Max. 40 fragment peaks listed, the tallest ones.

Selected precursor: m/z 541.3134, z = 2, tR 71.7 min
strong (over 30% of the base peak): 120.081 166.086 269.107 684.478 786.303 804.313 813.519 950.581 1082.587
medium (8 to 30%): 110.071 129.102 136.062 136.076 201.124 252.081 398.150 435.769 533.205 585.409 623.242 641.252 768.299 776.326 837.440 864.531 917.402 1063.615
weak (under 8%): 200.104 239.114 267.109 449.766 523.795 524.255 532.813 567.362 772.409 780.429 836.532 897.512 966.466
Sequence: MHEVARILL (very high, 99%)
PTMs: none | Elemental formula: C48H84N14O12S | Calculated mass: 1080.6114 Da | Precursor mass error: +0.8 ppm | Source protein: Zinc finger HIT domain-containing protein 2 (ZNHIT2, Q9UHR6) | Precursor neutral mass: 1080.612 Da | Residues whose order the peaks leave open: A5-I7
What each peak is: imm(H) at 110.07 | b2 at 269.11 | b3 at 398.15 | y5 at 585.41 | y6 at 684.48 | y7 at 813.52 | b7 at 837.44 | y8 at 950.58

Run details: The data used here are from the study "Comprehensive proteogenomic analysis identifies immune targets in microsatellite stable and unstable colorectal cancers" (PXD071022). Species: Homo sapiens. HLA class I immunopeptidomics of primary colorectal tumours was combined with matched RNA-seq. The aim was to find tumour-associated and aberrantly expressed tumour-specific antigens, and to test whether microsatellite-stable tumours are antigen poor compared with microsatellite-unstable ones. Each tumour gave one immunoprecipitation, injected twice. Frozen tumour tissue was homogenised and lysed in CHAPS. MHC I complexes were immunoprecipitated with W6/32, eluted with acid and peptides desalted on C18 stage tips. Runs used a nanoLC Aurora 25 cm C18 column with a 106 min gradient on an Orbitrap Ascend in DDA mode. Recorded for this sample: material: primary tumor tissue (colon); clinical group: colorectal adenocarcinoma; extract: HLA class I peptides (W6/32 immunoprecipitation). Take into account that no protease digestion was applied to these peptides. Run on Orbitrap Ascend.